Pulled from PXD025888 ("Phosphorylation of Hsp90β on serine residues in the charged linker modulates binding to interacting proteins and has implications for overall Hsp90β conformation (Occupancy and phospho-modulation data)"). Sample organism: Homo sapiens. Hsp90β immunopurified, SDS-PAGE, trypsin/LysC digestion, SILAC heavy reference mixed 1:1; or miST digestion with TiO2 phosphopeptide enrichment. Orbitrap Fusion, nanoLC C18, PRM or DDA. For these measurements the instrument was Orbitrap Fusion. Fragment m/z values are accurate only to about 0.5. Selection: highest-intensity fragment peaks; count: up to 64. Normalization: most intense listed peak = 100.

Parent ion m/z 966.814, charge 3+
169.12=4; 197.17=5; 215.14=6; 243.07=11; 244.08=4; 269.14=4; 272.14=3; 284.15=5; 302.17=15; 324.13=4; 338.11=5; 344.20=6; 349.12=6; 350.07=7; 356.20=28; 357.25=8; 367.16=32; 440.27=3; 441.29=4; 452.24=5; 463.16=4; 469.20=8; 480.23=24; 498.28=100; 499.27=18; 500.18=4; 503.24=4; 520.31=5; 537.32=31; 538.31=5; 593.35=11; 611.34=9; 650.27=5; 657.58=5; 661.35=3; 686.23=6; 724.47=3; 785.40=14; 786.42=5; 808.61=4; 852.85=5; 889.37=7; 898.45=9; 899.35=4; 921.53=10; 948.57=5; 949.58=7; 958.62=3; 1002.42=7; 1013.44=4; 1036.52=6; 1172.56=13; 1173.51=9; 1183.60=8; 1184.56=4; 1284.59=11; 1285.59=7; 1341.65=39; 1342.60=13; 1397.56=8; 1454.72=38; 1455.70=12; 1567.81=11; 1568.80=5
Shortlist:
  HWTNFVITENANDAIGILNNSASFNK[+8.0142], almost certain
Elemental formula: C122[13C]6H192N34[15N]2O41
Theoretical neutral mass: 2897.4188 Da
Measured neutral mass: 2897.420 Da
Stretches of unproven order: H1-W2, T3-F5, T8-A11, N12-I15, G16-I17, S21-A22, S23-F24, N25-K26
Fragment ions:
169.12=4 = ?; 197.17=5 = ?; 215.14=6 = ?; 243.07=11 = ?; 244.08=4 = ?; 269.14=4 = y2; 272.14=3 = ?; 284.15=5 = ?; 302.17=15 = ?; 324.13=4 = b2; 338.11=5 = ?; 344.20=6 = ?; 349.12=6 = ?; 350.07=7 = ?; 356.20=28 = ?; 357.25=8 = ?; 367.16=32 = ?; 440.27=3 = ?; 441.29=4 = ?; 452.24=5 = ?; 463.16=4 = ?; 469.20=8 = ?; 480.23=24 = ?; 498.28=100 = ?; 499.27=18 = ?; 500.18=4 = ?; 503.24=4 = y4; 520.31=5 = ?; 537.32=31 = ?; 538.31=5 = ?; 593.35=11 = ?; 611.34=9 = ?; 650.27=5 = ?; 657.58=5 = b11++; 661.35=3 = y6; 686.23=6 = b5; 724.47=3 = ?; 785.40=14 = b6; 786.42=5 = b6 isotope; 808.61=4 = ?; 852.85=5 = ?; 889.37=7 = y8; 898.45=9 = b7; 899.35=4 = b7 isotope; 921.53=10 = ?; 948.57=5 = ?; 949.58=7 = ?; 958.62=3 = ?; 1002.42=7 = y9; 1013.44=4 = ?; 1036.52=6 = ?; 1172.56=13 = y11; 1173.51=9 = y11 isotope; 1183.60=8 = ?; 1184.56=4 = ?; 1284.59=11 = ?; 1285.59=7 = ?; 1341.65=39 = ?; 1342.60=13 = ?; 1397.56=8 = ?; 1454.72=38 = y14-NH3; 1455.70=12 = y14-NH3 isotope; 1567.81=11 = y15-H2O; 1568.80=5 = ?